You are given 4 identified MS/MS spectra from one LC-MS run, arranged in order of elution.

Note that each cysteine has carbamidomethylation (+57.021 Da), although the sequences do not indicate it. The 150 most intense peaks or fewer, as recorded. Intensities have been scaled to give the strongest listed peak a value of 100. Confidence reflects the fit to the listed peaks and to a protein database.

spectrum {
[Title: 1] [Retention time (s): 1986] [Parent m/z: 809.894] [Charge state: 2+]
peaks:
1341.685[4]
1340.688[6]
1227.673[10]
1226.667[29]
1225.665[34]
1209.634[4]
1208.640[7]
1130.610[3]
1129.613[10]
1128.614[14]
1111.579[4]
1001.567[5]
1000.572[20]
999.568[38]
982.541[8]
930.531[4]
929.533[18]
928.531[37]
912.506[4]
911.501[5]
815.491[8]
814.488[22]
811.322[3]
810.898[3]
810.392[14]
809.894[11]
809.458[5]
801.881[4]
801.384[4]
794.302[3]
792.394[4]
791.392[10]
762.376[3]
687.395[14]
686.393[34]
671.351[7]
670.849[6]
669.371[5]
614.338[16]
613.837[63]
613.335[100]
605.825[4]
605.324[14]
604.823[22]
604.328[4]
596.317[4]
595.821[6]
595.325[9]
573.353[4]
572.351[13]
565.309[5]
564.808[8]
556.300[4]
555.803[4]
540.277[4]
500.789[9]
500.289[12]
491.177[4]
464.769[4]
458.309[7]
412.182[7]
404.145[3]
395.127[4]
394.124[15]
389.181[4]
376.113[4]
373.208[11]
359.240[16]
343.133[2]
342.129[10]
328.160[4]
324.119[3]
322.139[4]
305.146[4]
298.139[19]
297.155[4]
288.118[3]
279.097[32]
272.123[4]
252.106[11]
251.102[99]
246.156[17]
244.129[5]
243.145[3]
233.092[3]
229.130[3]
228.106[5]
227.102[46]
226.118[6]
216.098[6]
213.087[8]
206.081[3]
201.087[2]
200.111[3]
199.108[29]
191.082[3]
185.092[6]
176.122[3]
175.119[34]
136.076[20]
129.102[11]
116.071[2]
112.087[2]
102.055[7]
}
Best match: DYDPEANKNNVLAR [99%]
Explained peaks: 175.119 -> y1; 246.156 -> y2; 359.240 -> y3; 458.309 -> y4; 572.351 -> y5; 686.393 -> y6; 814.488 -> y7; 928.531 -> y8; 464.769 -> y8^2; 999.568 -> y9; 500.289 -> y9^2; 1128.614 -> y10; 564.808 -> y10^2; 1225.665 -> y11; 613.335 -> y11^2; 1340.688 -> y12; 670.849 -> y12^2; 279.097 -> b2; 394.124 -> b3; 491.177 -> b4; 229.130 -> y2-17; 669.371 -> y6-17; 911.501 -> y8-17; 982.541 -> y9-17; 1111.579 -> y10-17; 555.803 -> y10-18^2; 1208.640 -> y11-17; 604.328 -> y11-18^2; 604.823 -> y11-17^2; 376.113 -> b3-18; 251.102 -> a2; 801.384 -> precursor-17^2; 809.894 -> precursor^2; 185.092 -> int(DP-28); 199.108 -> int(PE-28); 201.087 -> int(EA); 213.087 -> int(DP); 227.102 -> int(PE); 243.145 -> int(NK); 298.139 -> int(PEA); 324.119 -> int(DPE-18); 328.160 -> int(NNV); 342.129 -> int(DPE); 412.182 -> int(PEAN); 540.277 -> int(PEANK); 102.055 -> imm(E); 112.087 -> imm(R-17); 136.076 -> imm(Y); 176.122 -> y1 M+1; 200.111 -> int(PE-28) M+1; 228.106 -> int(PE) M+1; 252.106 -> a2 M+1; 343.133 -> int(DPE) M+1; 395.127 -> b3 M+1; 500.789 -> y9^2 M+1; 556.300 -> y10-18^2 M+1; 565.309 -> y10^2 M+1; 573.353 -> y5 M+1; 605.324 -> y11-17^2 M+1; 605.825 -> y11-17^2 M+2; 613.837 -> y11^2 M+1; 614.338 -> y11^2 M+2; 671.351 -> y12^2 M+1; 687.395 -> y6 M+1; 801.881 -> precursor-17^2 M+1; 810.392 -> precursor^2 M+1; 810.898 -> precursor^2 M+2; 815.491 -> y7 M+1; 912.506 -> y8-17 M+1; 929.533 -> y8 M+1; 930.531 -> y8 M+2; 1000.572 -> y9 M+1; 1001.567 -> y9 M+2; 1129.613 -> y10 M+1; 1130.610 -> y10 M+2; 1209.634 -> y11-17 M+1; 1226.667 -> y11 M+1; 1227.673 -> y11 M+2; 1341.685 -> y12 M+1

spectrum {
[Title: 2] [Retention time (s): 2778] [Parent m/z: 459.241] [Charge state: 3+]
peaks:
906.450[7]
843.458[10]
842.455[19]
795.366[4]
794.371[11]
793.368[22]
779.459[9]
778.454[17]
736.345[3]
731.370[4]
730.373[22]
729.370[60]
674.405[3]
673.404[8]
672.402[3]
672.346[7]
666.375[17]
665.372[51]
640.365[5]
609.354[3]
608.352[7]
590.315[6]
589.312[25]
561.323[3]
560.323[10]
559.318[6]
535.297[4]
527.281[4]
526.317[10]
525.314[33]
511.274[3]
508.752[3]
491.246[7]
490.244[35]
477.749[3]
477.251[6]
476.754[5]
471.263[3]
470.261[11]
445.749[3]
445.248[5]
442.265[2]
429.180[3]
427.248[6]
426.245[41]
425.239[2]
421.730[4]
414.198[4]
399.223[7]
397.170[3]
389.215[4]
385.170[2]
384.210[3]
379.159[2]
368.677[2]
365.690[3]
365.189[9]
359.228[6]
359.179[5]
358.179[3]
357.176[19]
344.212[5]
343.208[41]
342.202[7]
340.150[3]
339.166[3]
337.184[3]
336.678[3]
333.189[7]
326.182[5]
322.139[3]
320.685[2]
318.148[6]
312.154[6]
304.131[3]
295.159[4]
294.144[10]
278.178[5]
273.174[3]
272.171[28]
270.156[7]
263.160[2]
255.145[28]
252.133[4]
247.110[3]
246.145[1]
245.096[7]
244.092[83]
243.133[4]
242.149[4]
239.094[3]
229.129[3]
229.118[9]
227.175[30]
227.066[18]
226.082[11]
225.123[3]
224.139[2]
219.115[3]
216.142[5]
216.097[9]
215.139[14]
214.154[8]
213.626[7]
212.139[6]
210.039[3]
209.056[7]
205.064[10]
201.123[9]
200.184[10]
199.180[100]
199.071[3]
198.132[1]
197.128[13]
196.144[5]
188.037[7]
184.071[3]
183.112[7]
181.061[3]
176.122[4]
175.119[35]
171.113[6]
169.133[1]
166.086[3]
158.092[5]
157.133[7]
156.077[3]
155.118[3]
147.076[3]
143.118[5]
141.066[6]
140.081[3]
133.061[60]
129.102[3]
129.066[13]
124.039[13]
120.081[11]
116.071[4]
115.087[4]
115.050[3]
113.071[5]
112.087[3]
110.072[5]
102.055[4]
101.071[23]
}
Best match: LLDQIGM[Oxidation]VM[Oxidation]APR [99%]
Explained peaks: 175.119 -> y1; 272.171 -> y2; 343.208 -> y3; 490.244 -> y4; 589.312 -> y5; 295.159 -> y5^2; 736.345 -> y6; 368.677 -> y6^2; 793.368 -> y7; 906.450 -> y8; 227.175 -> b2; 342.202 -> b3; 470.261 -> b4; 640.365 -> b6; 158.092 -> y1-17; 255.145 -> y2-17; 326.182 -> y3-17; 426.245 -> y4-64; 525.314 -> y5-64; 263.160 -> y5-64^2; 672.346 -> y6-64; 336.678 -> y6-64^2; 729.370 -> y7-64; 842.455 -> y8-64; 199.180 -> a2; 442.265 -> a4; 304.131 -> int(GM[Oxidation]V); 318.148 -> int(IGM[Oxidation]); 357.176 -> int(LDQ); 414.198 -> int(DQIG); 101.071 -> imm(Q); 112.087 -> imm(R-17); 176.122 -> y1 M+1; 200.184 -> a2 M+1; 273.174 -> y2 M+1; 344.212 -> y3 M+1; 358.179 -> int(LDQ) M+1; 427.248 -> y4-64 M+1; 471.263 -> b4 M+1; 491.246 -> y4 M+1; 526.317 -> y5-64 M+1; 590.315 -> y5 M+1; 730.373 -> y7-64 M+1; 731.370 -> y7-64 M+2; 794.371 -> y7 M+1; 843.458 -> y8-64 M+1

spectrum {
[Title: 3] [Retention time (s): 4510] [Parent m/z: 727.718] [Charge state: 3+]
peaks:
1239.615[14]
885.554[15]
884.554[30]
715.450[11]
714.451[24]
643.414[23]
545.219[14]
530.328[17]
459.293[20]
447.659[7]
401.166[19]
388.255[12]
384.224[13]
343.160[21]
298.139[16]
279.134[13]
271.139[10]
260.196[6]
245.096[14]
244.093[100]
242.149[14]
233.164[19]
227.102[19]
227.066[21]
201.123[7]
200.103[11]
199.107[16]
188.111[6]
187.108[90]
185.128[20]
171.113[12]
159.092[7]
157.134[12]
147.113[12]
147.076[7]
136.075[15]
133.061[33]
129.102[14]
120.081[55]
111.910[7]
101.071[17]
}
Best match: DQVSGPTSDPEALGLALAAQLK [90%]
Explained peaks: 147.113 -> y1; 260.196 -> y2; 388.255 -> y3; 459.293 -> y4; 530.328 -> y5; 643.414 -> y6; 714.451 -> y7; 884.554 -> y9; 244.093 -> b2; 343.160 -> b3; 129.102 -> y1-18; 227.066 -> b2-17; 242.149 -> int(ALG); 271.139 -> int(AAQ); 298.139 -> int(PEA); 384.224 -> int(LAAQ); 401.166 -> int(PTSD); 101.071 -> imm(Q); 245.096 -> b2 M+1; 715.450 -> y7 M+1; 885.554 -> y9 M+1

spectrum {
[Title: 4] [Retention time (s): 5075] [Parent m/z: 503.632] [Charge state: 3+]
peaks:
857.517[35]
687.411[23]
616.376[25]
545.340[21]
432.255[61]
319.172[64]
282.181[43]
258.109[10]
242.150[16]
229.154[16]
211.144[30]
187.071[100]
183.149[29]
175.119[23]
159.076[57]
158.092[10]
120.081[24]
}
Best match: DAAPLAIGLAALLGSR [99%]
Explained peaks: 175.119 -> y1; 319.172 -> y3; 432.255 -> y4; 545.340 -> y5; 616.376 -> y6; 687.411 -> y7; 857.517 -> y9; 187.071 -> b2; 258.109 -> b3; 158.092 -> y1-17; 159.076 -> a2; 183.149 -> int(PL-28); 211.144 -> int(PL); 242.150 -> int(AIG); 282.181 -> int(APL)

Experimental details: Sample origin: Synechococcus elongatus PCC 7942 = FACHB-805. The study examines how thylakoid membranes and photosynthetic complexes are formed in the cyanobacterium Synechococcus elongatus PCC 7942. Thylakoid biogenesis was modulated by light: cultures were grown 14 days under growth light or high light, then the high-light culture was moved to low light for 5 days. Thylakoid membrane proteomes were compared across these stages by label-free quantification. Experimental condition: strain: PCC 7942; material: isolated thylakoid membranes; genotype: wild type; medium: BG11; treatment: growth light (40 µmol photons m-2 s-1); time: 14 days. Protein digestion was performed with trypsin. Mass spectrometer: Q Exactive.